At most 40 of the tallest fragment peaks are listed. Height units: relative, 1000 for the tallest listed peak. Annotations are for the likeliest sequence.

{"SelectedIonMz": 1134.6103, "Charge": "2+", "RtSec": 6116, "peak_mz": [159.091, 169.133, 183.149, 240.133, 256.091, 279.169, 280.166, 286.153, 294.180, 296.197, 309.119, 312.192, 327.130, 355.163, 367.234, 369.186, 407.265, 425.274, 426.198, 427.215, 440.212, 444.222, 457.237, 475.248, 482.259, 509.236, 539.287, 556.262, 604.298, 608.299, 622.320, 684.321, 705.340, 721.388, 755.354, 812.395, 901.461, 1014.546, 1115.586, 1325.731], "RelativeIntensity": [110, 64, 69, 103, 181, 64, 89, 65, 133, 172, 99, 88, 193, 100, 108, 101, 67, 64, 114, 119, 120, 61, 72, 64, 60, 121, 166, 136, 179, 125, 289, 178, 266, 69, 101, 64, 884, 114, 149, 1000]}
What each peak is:
ion	m/z
imm. W	159.091
int(VW)	286.153
int(PIT-18)	294.180
int(PIT)	312.192
int(IPIT)	425.274
int(PVTE)	427.215
b5-18	440.212
int(GTVW)	444.222
y4-18	457.237
y4	475.248
b6-18	539.287
int(PVTEE)	556.262
y5	604.298
int(PVTEEQ)	684.321
y6	705.340
b8-18	812.395
y8	901.461
y9	1014.546
y10	1115.586
y12	1325.731
Possible peptides:
1) LADGTVWSIPITLPVTEEQAK, 90%
Calculated monoisotopic mass: 2267.2049 Da
Error: +0.5 ppm
Share of listed intensity explained: 64%
Backbone bonds with an ion: 7 of 20
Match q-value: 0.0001
Order not fixed by the main ion series: L1-I9, P10-I11, P14-V15, E18-K21

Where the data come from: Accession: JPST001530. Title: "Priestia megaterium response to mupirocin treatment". Organism of origin: Priestia megaterium NBRC 15308 = ATCC 14581. The digest was prepared with trypsin. The instrument was Q Exactive.